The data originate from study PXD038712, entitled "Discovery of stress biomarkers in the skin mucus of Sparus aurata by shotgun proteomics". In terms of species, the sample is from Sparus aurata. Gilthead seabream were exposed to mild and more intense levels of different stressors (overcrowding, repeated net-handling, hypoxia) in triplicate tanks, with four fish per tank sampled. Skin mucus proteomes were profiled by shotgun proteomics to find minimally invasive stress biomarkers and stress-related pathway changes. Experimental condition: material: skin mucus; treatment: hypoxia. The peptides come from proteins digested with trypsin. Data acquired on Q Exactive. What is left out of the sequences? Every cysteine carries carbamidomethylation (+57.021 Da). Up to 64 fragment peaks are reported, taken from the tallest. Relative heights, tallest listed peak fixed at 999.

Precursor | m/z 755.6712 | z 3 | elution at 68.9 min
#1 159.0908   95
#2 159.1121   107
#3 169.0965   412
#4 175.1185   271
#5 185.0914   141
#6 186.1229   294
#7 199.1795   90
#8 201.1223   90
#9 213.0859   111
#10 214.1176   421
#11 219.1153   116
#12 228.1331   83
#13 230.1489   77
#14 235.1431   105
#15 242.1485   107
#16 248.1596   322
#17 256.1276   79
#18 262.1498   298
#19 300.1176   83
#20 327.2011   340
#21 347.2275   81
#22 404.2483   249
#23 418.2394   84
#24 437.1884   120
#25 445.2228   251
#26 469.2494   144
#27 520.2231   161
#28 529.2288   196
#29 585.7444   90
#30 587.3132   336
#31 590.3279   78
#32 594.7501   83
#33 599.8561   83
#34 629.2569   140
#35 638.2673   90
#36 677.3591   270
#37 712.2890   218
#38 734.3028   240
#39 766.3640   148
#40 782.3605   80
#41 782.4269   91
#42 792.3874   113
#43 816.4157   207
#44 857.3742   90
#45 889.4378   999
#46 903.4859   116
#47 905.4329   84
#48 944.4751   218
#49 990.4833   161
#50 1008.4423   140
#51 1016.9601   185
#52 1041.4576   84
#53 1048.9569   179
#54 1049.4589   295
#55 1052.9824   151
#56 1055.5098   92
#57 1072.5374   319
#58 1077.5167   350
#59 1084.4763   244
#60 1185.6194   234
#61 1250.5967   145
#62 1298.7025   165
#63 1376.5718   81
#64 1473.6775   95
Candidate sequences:
  PASGRPMCPSM(+15.99)STPDSWGVTK, more likely than not, 65%
  PASGRPM(+15.99)CPSMSTPDSWGVTK, less likely, 30%
The site of the modification is ambiguous.
Peak annotations for the first candidate:
  889.4378 y8
  169.0965 b2
  1077.5167 y10
  248.1596 y2
  1049.4589 y19++ isotope
  677.3591 y6
  445.2228 y8++
  404.2483 y4
  1084.4763 y20++
  1016.9601 y19-CH4SO++
  1048.9569 y19++
  990.4833 y9
  469.2494 b5
  185.0914 int(PS)
  629.2569 b12-H2O++
  792.3874 y7
  213.0859 int(PD)
  159.0908 immonium W
  201.1223 int(VT)
  585.7444 b11-H2O++
  638.2673 b12++
  857.3742 b8
  1041.4576 b10
  300.1176 int(PDS)
  228.1331 a3
  594.7501 b11++
  347.2275 y3
  1376.5718 b13
  256.1276 b3
  590.3279 y5
  230.1489 y2-H2O